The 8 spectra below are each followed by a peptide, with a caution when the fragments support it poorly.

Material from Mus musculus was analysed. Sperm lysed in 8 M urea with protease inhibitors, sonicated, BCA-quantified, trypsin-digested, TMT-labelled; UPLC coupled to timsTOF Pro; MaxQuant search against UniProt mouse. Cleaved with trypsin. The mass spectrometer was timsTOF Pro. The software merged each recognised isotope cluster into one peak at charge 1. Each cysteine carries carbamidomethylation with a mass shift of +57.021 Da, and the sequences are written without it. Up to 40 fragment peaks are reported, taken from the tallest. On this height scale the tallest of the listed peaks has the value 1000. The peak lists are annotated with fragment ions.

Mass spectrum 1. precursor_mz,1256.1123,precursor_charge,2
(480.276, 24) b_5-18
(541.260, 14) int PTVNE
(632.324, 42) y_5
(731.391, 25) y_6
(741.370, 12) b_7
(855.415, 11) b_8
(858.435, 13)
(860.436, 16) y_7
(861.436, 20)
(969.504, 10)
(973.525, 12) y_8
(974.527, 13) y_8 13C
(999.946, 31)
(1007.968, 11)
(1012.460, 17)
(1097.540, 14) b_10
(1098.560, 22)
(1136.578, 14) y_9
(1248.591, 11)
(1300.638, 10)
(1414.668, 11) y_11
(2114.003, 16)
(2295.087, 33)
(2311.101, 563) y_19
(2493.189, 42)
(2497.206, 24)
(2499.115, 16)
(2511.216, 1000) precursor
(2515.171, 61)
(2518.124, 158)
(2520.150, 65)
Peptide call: SIPTVNENLEN(+0.98)YYLEVNELEK (75%)
Observed mass: 2510.210 Da

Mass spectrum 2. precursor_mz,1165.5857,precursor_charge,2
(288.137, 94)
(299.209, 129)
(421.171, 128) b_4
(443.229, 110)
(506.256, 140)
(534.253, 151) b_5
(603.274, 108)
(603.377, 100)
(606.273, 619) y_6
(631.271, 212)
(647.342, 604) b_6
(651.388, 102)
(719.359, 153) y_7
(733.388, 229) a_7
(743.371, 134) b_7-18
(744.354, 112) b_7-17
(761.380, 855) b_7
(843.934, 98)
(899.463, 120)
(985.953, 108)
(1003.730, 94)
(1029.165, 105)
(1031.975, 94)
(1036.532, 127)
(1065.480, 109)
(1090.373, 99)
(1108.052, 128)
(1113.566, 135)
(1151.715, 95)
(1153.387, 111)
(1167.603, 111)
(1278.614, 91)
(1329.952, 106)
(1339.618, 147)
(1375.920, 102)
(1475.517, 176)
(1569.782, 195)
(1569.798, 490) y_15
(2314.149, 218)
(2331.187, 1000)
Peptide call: N(+0.98)FSAIINPPQACILAIGASEDK (85%)
Formula: C102H164N26O34S | Calculated mass: 2329.1624 Da | Source protein: Dihydrolipoyllysine-residue acetyltransferase component of pyruvate dehydrogenase complex, mitochondrial (Dlat, Q8BMF4) | Observed mass: 2329.157 Da | Order not fixed by the main ion series: N1-A4, P8-A15, G17-K22

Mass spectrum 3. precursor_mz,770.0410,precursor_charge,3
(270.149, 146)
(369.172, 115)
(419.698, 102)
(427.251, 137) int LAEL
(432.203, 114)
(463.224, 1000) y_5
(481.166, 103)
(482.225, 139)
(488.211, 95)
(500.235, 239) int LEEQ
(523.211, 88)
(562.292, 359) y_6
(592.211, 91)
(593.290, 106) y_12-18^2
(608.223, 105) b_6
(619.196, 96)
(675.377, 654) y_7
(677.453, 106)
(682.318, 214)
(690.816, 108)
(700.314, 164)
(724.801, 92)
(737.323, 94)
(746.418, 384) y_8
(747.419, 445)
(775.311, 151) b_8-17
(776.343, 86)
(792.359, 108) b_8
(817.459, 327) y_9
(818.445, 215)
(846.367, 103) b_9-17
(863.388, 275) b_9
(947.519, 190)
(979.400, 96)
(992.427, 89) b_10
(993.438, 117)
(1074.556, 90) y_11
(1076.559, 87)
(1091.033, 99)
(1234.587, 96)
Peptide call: YSNN(+0.98)GAALAELEEQAALVGSGSR (75%); YSN(+0.98)NGAALAELEEQAALVGSGSR (15%)
The doubt is over which residue is modified.
Source protein: A-kinase anchor protein 4 (Akap4, Q60662) | Observed mass: 2307.101 Da

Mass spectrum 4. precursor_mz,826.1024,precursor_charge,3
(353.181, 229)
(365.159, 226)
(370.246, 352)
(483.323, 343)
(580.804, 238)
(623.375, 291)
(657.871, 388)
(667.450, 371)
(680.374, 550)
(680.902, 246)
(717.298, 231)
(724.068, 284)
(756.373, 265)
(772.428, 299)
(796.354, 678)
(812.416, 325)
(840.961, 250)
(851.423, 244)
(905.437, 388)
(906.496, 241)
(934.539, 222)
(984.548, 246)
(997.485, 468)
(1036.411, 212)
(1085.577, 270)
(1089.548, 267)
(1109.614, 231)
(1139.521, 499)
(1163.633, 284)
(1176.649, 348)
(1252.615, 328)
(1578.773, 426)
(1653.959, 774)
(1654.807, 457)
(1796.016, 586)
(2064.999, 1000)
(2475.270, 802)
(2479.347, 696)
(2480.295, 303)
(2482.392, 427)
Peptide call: no reliable match
Observed mass: 2475.285 Da

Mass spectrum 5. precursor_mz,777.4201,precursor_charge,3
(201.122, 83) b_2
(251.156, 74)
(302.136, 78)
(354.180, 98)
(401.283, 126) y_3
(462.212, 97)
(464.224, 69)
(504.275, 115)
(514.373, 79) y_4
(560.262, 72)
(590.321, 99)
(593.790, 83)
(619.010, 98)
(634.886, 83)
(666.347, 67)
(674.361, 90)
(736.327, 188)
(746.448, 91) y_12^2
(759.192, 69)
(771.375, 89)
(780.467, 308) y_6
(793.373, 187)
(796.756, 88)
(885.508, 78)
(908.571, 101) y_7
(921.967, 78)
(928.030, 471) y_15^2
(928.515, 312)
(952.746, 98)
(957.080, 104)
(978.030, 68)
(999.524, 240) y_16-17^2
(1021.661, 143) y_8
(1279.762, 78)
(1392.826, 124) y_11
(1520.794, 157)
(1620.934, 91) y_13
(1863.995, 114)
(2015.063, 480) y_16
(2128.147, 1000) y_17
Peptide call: TVLCSFEVLEELKEHLLLR as its M+2 isotope (90%)
Formula: C105H174N26O31S | Calculated mass: 2327.2559 Da | Source protein: Cathepsin F (Ctsf, Q9R013) | Observed mass: 2329.238 Da (M+2 peak) | Order not fixed by the main ion series: T1-V2, S5-F6, L9-E11, E14-H15, L17-R19

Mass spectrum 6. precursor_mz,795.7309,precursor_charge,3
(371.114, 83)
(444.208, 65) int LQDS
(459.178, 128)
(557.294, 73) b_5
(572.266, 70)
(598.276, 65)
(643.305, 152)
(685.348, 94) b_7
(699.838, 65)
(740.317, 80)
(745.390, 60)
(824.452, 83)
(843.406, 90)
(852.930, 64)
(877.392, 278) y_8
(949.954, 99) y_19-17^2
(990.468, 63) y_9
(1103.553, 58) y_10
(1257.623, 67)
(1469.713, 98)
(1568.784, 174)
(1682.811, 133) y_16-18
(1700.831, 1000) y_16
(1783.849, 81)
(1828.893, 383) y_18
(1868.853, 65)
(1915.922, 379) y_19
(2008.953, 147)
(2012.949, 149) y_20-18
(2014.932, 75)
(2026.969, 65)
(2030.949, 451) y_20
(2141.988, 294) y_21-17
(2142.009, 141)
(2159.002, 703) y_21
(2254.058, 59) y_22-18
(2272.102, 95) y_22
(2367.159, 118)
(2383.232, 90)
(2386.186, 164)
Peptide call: LLQDSGAPDGTLNIIHGQHDAVN (90%)
Formula: C101H161N31O36 | Calculated mass: 2384.1721 Da | Source protein: Methylmalonate-semialdehyde/malonate-semialdehyde dehydrogenase [acylating], mitochondrial (Aldh6a1, Q9EQ20) | Observed mass: 2384.171 Da | Order not fixed by the main ion series: G6-A7, P8-N13, H16-N23

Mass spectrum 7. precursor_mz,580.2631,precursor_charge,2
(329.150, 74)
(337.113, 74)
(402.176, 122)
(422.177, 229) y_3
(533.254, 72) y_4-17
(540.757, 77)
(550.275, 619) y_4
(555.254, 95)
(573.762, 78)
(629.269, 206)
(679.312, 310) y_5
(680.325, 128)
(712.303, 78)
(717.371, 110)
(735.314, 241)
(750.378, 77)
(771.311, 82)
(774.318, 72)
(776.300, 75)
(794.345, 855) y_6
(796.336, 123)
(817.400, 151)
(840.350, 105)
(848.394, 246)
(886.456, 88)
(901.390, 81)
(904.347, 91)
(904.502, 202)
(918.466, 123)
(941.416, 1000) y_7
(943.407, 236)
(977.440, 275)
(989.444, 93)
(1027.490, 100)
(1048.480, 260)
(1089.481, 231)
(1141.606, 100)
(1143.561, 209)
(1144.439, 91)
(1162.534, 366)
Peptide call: AFFDEKCSR (99%)
Formula: C50H74N14O16S | Calculated mass: 1158.5128 Da | Source protein: Beta-defensin 15 (Defb15, Q8R2I5) | Observed mass: 1158.512 Da | Order not fixed by the main ion series: A1-F2, C7-R9

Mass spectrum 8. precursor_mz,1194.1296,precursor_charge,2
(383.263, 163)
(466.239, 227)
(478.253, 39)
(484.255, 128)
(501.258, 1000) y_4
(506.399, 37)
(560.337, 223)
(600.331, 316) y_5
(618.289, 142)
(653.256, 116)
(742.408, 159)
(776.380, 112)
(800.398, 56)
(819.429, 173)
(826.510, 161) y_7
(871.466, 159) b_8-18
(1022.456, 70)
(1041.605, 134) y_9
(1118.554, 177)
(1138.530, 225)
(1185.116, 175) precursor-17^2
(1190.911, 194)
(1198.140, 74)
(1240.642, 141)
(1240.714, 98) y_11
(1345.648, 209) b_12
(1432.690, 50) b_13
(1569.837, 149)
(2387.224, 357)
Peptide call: FLSEVLEAQEAQSQLLVPEQK as its M+1 isotope (90%)
Formula: C106H172N26O36 | Calculated mass: 2385.2428 Da | Source protein: Inositol polyphosphate 5-phosphatase OCRL (Ocrl, Q6NVF0) | Observed mass: 2386.245 Da (M+1 peak) | Order not fixed by the main ion series: F1-E10, A11-Q12, P18-K21